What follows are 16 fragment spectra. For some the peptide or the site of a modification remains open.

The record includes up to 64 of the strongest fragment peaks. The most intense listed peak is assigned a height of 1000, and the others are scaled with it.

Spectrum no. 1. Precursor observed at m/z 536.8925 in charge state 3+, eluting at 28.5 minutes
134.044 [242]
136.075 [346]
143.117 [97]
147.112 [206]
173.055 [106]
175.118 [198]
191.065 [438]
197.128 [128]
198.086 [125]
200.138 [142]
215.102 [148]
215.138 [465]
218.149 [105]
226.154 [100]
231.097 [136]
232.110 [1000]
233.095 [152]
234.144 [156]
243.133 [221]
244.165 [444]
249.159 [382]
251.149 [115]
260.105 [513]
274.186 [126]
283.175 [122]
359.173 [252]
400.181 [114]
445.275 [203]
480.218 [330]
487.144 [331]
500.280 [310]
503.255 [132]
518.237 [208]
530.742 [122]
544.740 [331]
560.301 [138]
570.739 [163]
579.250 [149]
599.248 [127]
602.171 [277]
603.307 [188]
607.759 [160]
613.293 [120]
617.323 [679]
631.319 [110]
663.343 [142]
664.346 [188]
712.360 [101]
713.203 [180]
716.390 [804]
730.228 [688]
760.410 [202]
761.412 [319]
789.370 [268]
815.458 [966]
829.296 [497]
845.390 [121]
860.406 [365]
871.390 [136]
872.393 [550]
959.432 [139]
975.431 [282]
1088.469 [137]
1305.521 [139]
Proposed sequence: LHVHDENNEC[+57.0215]GIGD, 0.90
Annotated peaks: y1 = 134.044; y2-18 = 173.055; y2 = 191.065; b2 = 251.149; b8^2+ = 480.218; b9^2+ = 544.740; b7 = 845.390; b8 = 959.432; b9 = 1088.469; b11 = 1305.521

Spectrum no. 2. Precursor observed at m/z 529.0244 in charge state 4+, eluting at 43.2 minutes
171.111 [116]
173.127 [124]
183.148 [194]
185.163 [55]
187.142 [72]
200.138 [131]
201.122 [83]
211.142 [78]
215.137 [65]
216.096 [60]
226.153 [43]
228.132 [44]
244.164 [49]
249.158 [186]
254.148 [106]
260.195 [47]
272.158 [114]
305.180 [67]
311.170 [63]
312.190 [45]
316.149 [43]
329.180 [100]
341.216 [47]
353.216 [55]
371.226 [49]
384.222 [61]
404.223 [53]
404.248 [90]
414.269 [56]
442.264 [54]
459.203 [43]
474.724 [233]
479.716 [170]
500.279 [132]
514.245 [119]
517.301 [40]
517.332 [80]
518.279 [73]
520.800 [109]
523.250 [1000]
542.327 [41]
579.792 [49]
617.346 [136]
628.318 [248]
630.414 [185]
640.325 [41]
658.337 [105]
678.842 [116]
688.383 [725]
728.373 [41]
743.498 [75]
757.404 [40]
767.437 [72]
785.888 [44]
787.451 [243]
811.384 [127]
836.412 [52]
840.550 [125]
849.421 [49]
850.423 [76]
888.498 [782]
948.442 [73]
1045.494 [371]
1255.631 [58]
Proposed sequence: ITNITDVTPIPHN[-17.0265]GC[+57.0215]RPPK, 0.70; alternatively none of these, 0.30
Annotated peaks: y3^2+ = 171.111; a2 = 187.142; b2 = 215.137; y2-18 = 226.153; y2 = 244.164; b3-18 = 311.170; internal TPI = 312.190; internal TDV = 316.149; b3 = 329.180; y3 = 341.216; a4 = 414.269; b4 = 442.264; y8^2+ = 474.724; y9^2+ = 523.250; y10^2+ = 579.792; y11^2+ = 628.318; b6-18 = 640.325; b6 = 658.337; y12^2+ = 678.842; y13^2+ = 728.373; b7 = 757.404; y14^2+ = 785.888; y7 = 811.384; y15^2+ = 836.412; y8 = 948.442; y9 = 1045.494; y11 = 1255.631

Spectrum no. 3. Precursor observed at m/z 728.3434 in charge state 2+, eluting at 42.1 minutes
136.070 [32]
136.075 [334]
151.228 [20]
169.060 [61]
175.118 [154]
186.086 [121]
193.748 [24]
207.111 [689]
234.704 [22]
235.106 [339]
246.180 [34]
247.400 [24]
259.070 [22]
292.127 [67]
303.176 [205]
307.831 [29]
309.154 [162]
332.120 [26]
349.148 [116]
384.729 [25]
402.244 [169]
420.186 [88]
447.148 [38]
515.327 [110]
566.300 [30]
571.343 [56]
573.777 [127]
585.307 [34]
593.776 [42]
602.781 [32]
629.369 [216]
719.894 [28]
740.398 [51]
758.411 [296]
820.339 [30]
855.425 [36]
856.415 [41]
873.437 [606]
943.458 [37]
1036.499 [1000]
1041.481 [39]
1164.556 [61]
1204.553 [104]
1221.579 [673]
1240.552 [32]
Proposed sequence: AYGQYDENLVQR, 0.99
Annotated peaks: immonium Y = 136.075; y1 = 175.118; internal GQ = 186.086; a2 = 207.111; b2 = 235.106; b3 = 292.127; y2 = 303.176; internal YGQ = 349.148; y3 = 402.244; b4 = 420.186; y4 = 515.327; y9-18^2+ = 573.777; y10-17^2+ = 602.781; y5 = 629.369; y6-18 = 740.398; y6 = 758.411; y7-18 = 855.425; y7-17 = 856.415; y7 = 873.437; y8 = 1036.499; y9 = 1164.556; y10-17 = 1204.553; y10 = 1221.579

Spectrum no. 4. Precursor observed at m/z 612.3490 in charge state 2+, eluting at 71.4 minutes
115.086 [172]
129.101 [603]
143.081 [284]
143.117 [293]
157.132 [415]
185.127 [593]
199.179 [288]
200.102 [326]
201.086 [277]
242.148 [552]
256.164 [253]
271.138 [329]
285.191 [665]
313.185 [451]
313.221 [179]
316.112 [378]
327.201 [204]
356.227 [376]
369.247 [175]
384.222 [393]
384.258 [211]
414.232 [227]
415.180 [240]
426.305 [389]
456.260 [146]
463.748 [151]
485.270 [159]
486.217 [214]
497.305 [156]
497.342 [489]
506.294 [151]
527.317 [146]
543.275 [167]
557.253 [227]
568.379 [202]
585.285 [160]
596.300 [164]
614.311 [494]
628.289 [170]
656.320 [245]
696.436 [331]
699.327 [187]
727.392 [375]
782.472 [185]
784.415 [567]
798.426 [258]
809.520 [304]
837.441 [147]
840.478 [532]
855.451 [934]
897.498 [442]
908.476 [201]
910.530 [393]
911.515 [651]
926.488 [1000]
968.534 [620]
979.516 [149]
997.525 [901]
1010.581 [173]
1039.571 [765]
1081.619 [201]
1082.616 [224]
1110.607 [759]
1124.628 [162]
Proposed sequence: AILAAAGIAED[-18.0106]VK, 0.25; alternatively AILAAAGIAE[-18.0106]DVK, 0.15; alternatively none of these, 0.60
Annotated peaks (top candidate): y1-18 = 129.101; a2 = 157.132; b2 = 185.127; internal AAG = 200.102; internal AGI = 242.148; internal LAA = 256.164; internal AAAG = 271.138; internal AAGI = 313.185; internal LAAA = 327.201; b4 = 369.247; y10^2+ = 463.748; y5 = 543.275; y8 = 784.415; y9-18 = 837.441; y9 = 855.451; y10-18 = 908.476; y10 = 926.488; y11 = 1039.571

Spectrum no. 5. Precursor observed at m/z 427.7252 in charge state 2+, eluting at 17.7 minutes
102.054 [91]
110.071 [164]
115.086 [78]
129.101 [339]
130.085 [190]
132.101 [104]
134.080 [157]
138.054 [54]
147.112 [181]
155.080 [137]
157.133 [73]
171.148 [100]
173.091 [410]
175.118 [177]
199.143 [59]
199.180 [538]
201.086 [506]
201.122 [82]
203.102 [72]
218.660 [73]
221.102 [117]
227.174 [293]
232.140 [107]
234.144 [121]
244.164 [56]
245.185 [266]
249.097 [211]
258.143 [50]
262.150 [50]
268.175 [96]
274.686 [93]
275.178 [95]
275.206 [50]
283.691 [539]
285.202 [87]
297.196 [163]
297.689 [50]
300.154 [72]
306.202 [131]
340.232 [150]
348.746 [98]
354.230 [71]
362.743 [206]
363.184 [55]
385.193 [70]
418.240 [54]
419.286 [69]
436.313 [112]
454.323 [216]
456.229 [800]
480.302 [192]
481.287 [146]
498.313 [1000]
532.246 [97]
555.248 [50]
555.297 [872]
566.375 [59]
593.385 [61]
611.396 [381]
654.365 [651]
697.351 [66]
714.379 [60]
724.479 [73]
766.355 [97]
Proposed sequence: AEVVAH[+15.9949]GR, 0.90
Annotated peaks: immonium E = 102.054; immonium H = 110.071; a2 = 173.091; y1 = 175.118; b2 = 201.086; y2 = 232.140; b3 = 300.154; y3 = 385.193; y4 = 456.229; y5 = 555.297; y6 = 654.365

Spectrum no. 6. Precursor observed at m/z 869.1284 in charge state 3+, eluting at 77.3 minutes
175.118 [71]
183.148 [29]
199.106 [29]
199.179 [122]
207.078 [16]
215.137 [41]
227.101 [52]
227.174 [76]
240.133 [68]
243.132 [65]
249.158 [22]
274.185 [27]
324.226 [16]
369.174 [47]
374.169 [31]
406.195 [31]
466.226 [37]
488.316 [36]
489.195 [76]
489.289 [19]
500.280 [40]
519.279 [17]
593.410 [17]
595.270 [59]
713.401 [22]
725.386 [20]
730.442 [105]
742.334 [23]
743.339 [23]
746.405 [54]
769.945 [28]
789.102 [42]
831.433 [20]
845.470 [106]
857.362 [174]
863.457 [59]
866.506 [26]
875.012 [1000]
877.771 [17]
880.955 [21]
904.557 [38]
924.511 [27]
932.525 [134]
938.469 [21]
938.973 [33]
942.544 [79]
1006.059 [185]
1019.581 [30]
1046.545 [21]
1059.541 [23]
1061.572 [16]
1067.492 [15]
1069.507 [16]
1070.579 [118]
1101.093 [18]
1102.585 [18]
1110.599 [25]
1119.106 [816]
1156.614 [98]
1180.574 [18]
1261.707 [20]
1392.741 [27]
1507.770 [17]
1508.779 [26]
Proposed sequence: [-18.0106]-EEKPEFDPILLRPVDDLELTVR, 0.70; alternatively none of these, 0.30
Annotated peaks: y1 = 175.118; internal PE-28 = 199.106; internal IL-28 = 199.179; internal LT = 215.137; internal PE = 227.101; internal IL = 227.174; internal LE = 243.132; y2 = 274.185; internal PIL = 324.226; b3 = 369.174; internal PEF = 374.169; b4 = 466.226; y4 = 488.316; internal PEFD = 489.195; internal PILLR = 593.410; b5 = 595.270; y12^2+ = 713.401; b12^2+ = 725.386; y6 = 730.442; b6 = 742.334; y19^3+ = 746.405; y13^2+ = 769.945; y20^3+ = 789.102; y7 = 845.470; b7 = 857.362; precursor-17^3+ = 863.457; y15-17^2+ = 866.506; y15^2+ = 875.012; b15^2+ = 880.955; y16^2+ = 932.525; b16^2+ = 938.469; b16^2+ isotope = 938.973; y17^2+ = 1006.059; b18^2+ = 1059.541; y18-18^2+ = 1061.572; b9 = 1067.492; y18^2+ = 1070.579; y19-17^2+ = 1110.599; y19^2+ = 1119.106; y10 = 1156.614; b10 = 1180.574

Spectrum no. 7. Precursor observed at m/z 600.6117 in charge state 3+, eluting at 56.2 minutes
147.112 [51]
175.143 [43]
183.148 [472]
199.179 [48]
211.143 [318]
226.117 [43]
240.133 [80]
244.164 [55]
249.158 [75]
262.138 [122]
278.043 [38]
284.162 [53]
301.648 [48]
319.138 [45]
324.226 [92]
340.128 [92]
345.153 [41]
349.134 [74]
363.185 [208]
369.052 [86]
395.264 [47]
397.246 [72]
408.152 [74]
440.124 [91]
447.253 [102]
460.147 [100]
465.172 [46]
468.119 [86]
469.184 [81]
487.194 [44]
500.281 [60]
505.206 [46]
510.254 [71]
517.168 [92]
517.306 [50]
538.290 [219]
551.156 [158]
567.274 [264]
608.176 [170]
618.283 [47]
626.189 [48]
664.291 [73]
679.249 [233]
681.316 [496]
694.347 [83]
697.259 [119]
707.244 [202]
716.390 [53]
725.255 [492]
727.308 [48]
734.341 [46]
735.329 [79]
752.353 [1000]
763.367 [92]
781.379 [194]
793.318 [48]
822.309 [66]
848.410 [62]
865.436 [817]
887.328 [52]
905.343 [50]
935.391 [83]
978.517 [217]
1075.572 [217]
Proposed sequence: EKC[+47.9847]C[+57.0215]GVPLIANGFTDK, 0.90
Annotated peaks: y1 = 147.112; internal PL-28 = 183.148; internal PL = 211.143; b2-18 = 240.133; y2 = 262.138; internal NGF = 319.138; internal PLI = 324.226; y3 = 363.185; internal C[+47.9847]C[+57.0215]G = 369.052; internal PLIA = 395.264; internal KC[+47.9847]C[+57.0215] = 440.124; internal C[+47.9847]C[+57.0215]GV = 468.119; y4 = 510.254; y10^2+ = 538.290; b4-18 = 551.156; y5 = 567.274; b5-18 = 608.176; b5 = 626.189; y6-17 = 664.291; y6 = 681.316; a6 = 697.259; b6-18 = 707.244; b6 = 725.255; y7-18 = 734.341; y7-17 = 735.329; y7 = 752.353; b7 = 822.309; y8-17 = 848.410; y8 = 865.436; b8 = 935.391; y9 = 978.517; y10 = 1075.572

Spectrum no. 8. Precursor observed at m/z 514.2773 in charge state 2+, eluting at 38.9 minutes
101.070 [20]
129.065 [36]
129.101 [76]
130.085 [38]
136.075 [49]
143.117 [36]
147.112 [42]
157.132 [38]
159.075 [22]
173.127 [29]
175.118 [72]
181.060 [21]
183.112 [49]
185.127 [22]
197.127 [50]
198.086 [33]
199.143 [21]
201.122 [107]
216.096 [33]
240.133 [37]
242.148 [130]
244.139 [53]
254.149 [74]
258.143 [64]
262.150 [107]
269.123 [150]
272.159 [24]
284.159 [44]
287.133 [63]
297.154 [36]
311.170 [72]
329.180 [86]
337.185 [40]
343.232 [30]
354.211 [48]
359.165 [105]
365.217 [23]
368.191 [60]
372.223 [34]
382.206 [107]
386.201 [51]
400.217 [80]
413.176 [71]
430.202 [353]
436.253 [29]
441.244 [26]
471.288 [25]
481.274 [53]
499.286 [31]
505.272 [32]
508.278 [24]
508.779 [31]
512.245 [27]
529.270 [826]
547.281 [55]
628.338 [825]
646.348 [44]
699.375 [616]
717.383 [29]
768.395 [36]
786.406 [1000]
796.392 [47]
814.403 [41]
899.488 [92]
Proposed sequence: GALSAVVAD[-18.0106]SR, 0.65; alternatively GALSAVVADS[-18.0106]R, 0.20
Annotated peaks (top candidate): a2 = 101.070; b2 = 129.065; internal AL-28 = 157.132; internal SA = 159.075; internal LS-28 = 173.127; y1 = 175.118; internal LS-18 = 183.112; internal AL = 185.127; internal VV = 199.143; internal LS = 201.122; internal SAV-18 = 240.133; b3 = 242.148; y2-18 = 244.139; internal ALS-18 = 254.149; internal SAV = 258.143; y2 = 262.150; internal ALS = 272.159; b4-18 = 311.170; b4 = 329.180; y3 = 359.165; a5 = 372.223; b5-18 = 382.206; b5 = 400.217; y4-17 = 413.176; y4 = 430.202; y9-18^2+ = 441.244; a6 = 471.288; b6-18 = 481.274; b6 = 499.286; precursor-18^2+ = 505.272; y5-17 = 512.245; y5 = 529.270; y6 = 628.338; y7 = 699.375; y8-18 = 768.395; y8 = 786.406; y9 = 899.488

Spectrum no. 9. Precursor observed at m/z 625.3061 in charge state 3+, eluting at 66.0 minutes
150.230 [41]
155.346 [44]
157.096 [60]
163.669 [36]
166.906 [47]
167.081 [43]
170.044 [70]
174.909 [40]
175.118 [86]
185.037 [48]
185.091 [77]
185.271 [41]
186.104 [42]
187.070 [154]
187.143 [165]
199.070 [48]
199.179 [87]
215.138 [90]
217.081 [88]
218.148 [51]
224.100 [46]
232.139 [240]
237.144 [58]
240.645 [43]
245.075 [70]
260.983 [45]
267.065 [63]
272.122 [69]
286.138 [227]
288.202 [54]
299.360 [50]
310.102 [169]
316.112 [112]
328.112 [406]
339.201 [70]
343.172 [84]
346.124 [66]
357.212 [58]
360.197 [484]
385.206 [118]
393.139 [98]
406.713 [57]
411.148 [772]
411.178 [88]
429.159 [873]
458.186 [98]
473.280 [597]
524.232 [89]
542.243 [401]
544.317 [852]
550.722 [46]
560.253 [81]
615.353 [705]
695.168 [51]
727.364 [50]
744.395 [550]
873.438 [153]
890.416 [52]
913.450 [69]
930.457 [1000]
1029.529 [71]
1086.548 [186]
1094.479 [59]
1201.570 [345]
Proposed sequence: DTT[+27.9949]TIIDGVGEEAAIQGR, 0.40; alternatively [+27.9949]-DTTTIIDGVGEEAAIQGR, 0.40; alternatively DT[+27.9949]TTIIDGVGEEAAIQGR, 0.10
Annotated peaks (top candidate): internal GV = 157.096; y1 = 175.118; internal GE = 187.070; internal TI-28 = 187.143; b2-18 = 199.070; internal TI = 215.138; b2 = 217.081; y2 = 232.139; y4^2+ = 237.144; internal DGV = 272.122; internal IDG = 286.138; internal GEE = 316.112; b3-18 = 328.112; y3-17 = 343.172; b3 = 346.124; y3 = 360.197; internal IDGV = 385.206; b4-18 = 429.159; y4 = 473.280; b5-18 = 542.243; y5 = 544.317; b5 = 560.253; y6 = 615.353; y7-17 = 727.364; y7 = 744.395; y8 = 873.438; y9 = 930.457; y10 = 1029.529; y11 = 1086.548; y12 = 1201.570

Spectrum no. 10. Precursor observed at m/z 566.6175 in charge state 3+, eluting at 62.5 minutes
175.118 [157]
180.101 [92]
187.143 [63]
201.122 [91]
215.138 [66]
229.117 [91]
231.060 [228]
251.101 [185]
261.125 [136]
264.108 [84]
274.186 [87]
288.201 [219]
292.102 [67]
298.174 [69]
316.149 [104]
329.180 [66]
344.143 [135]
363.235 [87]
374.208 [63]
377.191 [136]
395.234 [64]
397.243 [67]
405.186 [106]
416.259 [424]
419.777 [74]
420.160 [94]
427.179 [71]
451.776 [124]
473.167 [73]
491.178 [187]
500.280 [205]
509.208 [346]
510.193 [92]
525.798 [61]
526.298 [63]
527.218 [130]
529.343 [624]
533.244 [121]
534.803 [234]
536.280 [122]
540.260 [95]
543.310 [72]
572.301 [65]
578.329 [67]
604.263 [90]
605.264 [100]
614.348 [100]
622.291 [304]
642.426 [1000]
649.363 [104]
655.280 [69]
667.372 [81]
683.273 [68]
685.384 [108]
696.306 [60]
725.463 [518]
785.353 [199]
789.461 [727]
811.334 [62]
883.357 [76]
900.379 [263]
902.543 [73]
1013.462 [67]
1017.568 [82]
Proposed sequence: ITTVQAAIDYIN[-17.0265]GHQA, 0.45; alternatively ITTVQAAIDYINGHQ[-17.0265]A, 0.30; alternatively none of these, 0.25
Annotated peaks (top candidate): a2 = 187.143; b2 = 215.138; b3-18 = 298.174; b4-18 = 397.243; y5 = 509.208; b5 = 543.310; y6-17 = 605.264; b6 = 614.348; y6 = 622.291; b7-18 = 667.372; b7 = 685.384; y7 = 785.353; y8-17 = 883.357; y8 = 900.379; y9 = 1013.462

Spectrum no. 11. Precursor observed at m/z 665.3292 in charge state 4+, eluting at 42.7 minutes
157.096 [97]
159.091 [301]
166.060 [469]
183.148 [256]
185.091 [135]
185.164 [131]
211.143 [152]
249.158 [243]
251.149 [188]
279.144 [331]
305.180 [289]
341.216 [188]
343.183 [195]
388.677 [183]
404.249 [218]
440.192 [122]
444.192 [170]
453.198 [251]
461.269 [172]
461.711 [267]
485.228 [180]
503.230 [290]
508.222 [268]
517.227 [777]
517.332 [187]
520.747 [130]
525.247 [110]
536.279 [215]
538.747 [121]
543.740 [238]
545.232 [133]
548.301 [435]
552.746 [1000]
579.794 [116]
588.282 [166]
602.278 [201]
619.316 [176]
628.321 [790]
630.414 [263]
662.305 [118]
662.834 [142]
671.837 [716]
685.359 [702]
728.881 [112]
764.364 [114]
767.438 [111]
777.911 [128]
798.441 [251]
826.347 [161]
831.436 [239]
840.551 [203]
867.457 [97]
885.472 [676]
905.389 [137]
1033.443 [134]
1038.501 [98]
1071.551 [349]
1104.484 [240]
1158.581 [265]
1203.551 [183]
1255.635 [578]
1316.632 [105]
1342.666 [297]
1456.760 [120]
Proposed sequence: [+27.9949]-HIVM[+15.9949]HNEQAVISPSWSIHSGVGTK, 0.85; alternatively none of these, 0.15
Annotated peaks: internal GV = 157.096; immonium W = 159.091; b1 = 166.060; internal SP = 185.091; a2 = 251.149; b2 = 279.144; y3 = 305.180; y7^2+ = 343.183; b6^2+ = 388.677; y4 = 404.249; b7-18^2+ = 444.192; b7^2+ = 453.198; y5 = 461.269; b8-18^2+ = 508.222; b8^2+ = 517.227; b4 = 525.247; y10^2+ = 536.279; b9-18^2+ = 543.740; y6 = 548.301; b9^2+ = 552.746; y11^2+ = 579.794; b10^2+ = 602.278; y12-18^2+ = 619.316; y12^2+ = 628.321; b5 = 662.305; y13-18^2+ = 662.834; y13^2+ = 671.837; y7 = 685.359; y15^2+ = 777.911; y8 = 798.441; y9-18 = 867.457; y9 = 885.472; b7 = 905.389; b8 = 1033.443; y10 = 1071.551; b9 = 1104.484; y11 = 1158.581; b10 = 1203.551; y12 = 1255.635; b11 = 1316.632; y13 = 1342.666

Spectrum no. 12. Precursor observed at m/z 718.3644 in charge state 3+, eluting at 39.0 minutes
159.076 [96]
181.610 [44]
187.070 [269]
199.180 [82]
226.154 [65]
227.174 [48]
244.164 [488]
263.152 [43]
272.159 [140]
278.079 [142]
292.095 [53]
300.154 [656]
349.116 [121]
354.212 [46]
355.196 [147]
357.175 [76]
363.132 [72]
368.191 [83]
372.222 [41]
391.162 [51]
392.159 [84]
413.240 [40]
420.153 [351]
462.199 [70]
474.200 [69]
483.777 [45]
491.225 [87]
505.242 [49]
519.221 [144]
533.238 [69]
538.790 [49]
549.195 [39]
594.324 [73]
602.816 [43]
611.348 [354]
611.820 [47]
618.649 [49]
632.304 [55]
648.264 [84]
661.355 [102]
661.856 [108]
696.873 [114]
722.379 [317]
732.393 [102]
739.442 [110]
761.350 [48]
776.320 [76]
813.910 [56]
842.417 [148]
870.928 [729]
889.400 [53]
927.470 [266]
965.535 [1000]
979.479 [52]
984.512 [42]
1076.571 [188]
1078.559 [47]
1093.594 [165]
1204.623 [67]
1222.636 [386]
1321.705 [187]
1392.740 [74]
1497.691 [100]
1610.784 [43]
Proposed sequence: GEILGGM[+31.9898]AAVEQPEKPAAQPK, 0.90
Annotated peaks: a2 = 159.076; b2 = 187.070; internal IL-28 = 199.180; y2-18 = 226.154; internal IL = 227.174; y2 = 244.164; a3 = 272.159; internal GGM[+31.9898] = 278.079; internal GM[+31.9898]A = 292.095; b3 = 300.154; internal GGM[+31.9898]A = 349.116; y3-18 = 354.212; y3-17 = 355.196; internal VEQ = 357.175; internal GM[+31.9898]AA = 363.132; internal PAAQ = 368.191; y3 = 372.222; internal LGGM[+31.9898] = 391.162; b4 = 413.240; y10-17^2+ = 538.790; y6-17 = 594.324; y11-18^2+ = 602.816; y6 = 611.348; y11^2+ = 611.820; y18^3+ = 618.649; y12^2+ = 661.355; y12^2+ isotope = 661.856; y13^2+ = 696.873; y14^2+ = 732.393; y7 = 739.442; b8 = 761.350; y15^2+ = 813.910; y16^2+ = 842.417; y17^2+ = 870.928; y18^2+ = 927.470; y9 = 965.535; y10-17 = 1076.571; y10 = 1093.594; y11-18 = 1204.623; y11 = 1222.636; y12 = 1321.705; y13 = 1392.740

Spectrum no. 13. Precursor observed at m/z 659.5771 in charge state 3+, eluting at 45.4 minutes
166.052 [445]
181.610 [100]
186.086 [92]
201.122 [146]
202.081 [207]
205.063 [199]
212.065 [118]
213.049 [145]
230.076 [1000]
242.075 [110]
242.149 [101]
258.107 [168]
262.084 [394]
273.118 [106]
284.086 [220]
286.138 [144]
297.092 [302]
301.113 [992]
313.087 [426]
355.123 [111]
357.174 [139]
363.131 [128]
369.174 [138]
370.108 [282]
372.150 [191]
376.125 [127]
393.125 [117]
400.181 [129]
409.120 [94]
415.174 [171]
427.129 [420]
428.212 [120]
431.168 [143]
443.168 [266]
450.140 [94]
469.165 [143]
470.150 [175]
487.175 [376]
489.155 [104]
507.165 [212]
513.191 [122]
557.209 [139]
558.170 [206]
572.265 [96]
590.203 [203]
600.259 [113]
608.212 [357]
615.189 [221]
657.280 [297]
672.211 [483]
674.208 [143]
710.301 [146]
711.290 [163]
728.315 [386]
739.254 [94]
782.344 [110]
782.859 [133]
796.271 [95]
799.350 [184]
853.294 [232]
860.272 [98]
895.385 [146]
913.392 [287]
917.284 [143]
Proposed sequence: NDAADLGAAGGM[+15.9949]GGMGGMGGM[+31.9898]M, 0.65; alternatively NDAADLGAAGGM[+15.9949]GGMGGMGGMM[+31.9898], 0.15; alternatively NDAADLGAAGGMGGM[+15.9949]GGMGGM[+31.9898]M, 0.05
Annotated peaks (top candidate): internal AGG = 186.086; a2 = 202.081; internal GM[+15.9949] = 205.063; b2-18 = 212.065; b2-17 = 213.049; b2 = 230.076; internal LGA = 242.149; internal DAA = 258.107; internal GGM[+15.9949] = 262.084; a3 = 273.118; b3-17 = 284.086; internal DLG = 286.138; b3 = 301.113; y2 = 313.087; b4-17 = 355.123; internal ADLG = 357.174; y3 = 370.108; b4 = 372.150; internal M[+15.9949]GGM = 393.125; y4-18 = 409.120; y4 = 427.129; b5-18 = 469.165; b5-17 = 470.150; b5 = 487.175; y5 = 558.170; a6 = 572.265; b6 = 600.259; y6 = 615.189; b7 = 657.280; y7 = 672.211; b8-18 = 710.301; b8-17 = 711.290; b8 = 728.315; b9 = 799.350; y9 = 860.272; b11-18 = 895.385; b11 = 913.392

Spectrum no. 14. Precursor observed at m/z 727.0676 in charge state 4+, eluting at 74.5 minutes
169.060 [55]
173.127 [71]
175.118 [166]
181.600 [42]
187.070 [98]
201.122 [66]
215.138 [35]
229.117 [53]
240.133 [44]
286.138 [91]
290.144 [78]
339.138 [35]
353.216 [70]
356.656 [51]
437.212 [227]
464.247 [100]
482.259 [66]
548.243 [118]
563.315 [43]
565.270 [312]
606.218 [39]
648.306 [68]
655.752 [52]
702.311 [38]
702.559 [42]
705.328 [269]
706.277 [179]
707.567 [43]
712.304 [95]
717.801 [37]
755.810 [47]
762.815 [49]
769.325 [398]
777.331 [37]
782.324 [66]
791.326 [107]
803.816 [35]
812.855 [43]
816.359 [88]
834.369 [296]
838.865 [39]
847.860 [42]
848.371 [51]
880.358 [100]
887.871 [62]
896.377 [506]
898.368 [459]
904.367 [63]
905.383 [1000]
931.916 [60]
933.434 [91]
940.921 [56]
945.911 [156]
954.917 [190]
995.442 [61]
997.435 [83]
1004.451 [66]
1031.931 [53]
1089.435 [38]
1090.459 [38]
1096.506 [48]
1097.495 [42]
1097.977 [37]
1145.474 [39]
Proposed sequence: EGVITVEDGTGLQDELDVVEGM[+15.9949]QFDR + a calcium ion in place of two protons (+37.947 Da) (site open), 0.90
Annotated peaks: b2-18 = 169.060; y1 = 175.118; b2 = 187.070; b3 = 286.138; y2 = 290.144; y5^2+ = 356.656; y3 = 437.212; b5-18 = 482.259; y4-17 = 548.243; y4 = 565.270; y5-64 = 648.306; y6-64 = 705.328; y5 = 712.304; y6 = 769.325; y13^2+ = 803.816; y7-64 = 834.369; y7-18 = 880.358; y7 = 898.368; y8-64 = 933.434; y8 = 997.435; y18^2+ = 1031.931; y9 = 1096.506

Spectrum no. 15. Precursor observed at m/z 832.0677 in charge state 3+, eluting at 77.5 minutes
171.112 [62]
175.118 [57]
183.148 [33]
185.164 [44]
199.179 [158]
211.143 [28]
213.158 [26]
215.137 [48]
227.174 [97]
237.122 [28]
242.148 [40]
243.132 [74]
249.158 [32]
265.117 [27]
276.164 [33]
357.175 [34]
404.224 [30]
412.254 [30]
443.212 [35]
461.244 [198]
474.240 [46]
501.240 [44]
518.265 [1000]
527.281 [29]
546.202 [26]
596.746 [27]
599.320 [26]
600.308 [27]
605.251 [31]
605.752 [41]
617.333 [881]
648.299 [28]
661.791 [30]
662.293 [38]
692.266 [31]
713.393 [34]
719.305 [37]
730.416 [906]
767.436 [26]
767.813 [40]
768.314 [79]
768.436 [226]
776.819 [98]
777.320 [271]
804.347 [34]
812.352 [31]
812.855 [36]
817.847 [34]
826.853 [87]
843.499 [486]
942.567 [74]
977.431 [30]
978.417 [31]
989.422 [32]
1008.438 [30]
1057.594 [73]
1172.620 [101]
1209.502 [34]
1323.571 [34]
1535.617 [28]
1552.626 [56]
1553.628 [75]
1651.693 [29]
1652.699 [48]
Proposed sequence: none found

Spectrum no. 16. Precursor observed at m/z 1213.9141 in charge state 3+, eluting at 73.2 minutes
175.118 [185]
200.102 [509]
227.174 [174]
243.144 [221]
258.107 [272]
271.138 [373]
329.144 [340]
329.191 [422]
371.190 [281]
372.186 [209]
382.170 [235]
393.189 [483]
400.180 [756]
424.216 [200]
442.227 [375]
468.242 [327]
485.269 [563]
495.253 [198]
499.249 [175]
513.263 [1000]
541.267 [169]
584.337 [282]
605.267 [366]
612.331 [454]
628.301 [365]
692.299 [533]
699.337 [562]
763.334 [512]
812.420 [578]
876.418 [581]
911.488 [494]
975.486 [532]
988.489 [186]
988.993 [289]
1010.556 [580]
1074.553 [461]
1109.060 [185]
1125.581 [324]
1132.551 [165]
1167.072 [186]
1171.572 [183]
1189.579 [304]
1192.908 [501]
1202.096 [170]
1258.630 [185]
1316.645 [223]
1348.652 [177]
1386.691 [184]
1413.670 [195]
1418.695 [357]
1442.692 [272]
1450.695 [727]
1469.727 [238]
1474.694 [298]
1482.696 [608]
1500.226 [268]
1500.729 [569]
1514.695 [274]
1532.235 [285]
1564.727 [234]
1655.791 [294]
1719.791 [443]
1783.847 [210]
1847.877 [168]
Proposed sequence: AAGAELVGM[+31.9898]EDLADQIKKGEMNFDVVIASPDAM[+15.9949]R, 0.20; alternatively AAGAELVGMEDLADQIKKGEM[+31.9898]NFDVVIASPDAM[+15.9949]R, 0.15; alternatively none of these, 0.65
Annotated peaks (top candidate): y1 = 175.118; b3 = 200.102; a4 = 243.144; internal GAE = 258.107; b4 = 271.138; internal AGAE = 329.144; y3-64 = 329.191; internal GAEL = 371.190; a5 = 372.186; y7^2+ = 382.170; y3 = 393.189; b5 = 400.180; a6 = 485.269; b6-18 = 495.253; b6 = 513.263; y5-64 = 541.267; a7 = 584.337; y5 = 605.267; b7 = 612.331; y6-64 = 628.301; y6 = 692.299; y7-64 = 699.337; y7 = 763.334; y8-64 = 812.420; y8 = 876.418; y9-64 = 911.488; y9 = 975.486; y10-64 = 1010.556; y10 = 1074.553; y11-64 = 1125.581; y11-18 = 1171.572; y11 = 1189.579; y13-64 = 1386.691; y13 = 1450.695; y27-64^2+ = 1482.696; y27^2+ = 1514.695

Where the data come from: Proteins were cut into peptides with trypsin. Peptides were fragmented with HCD and the spectra were recorded on Orbitrap Fusion Lumos.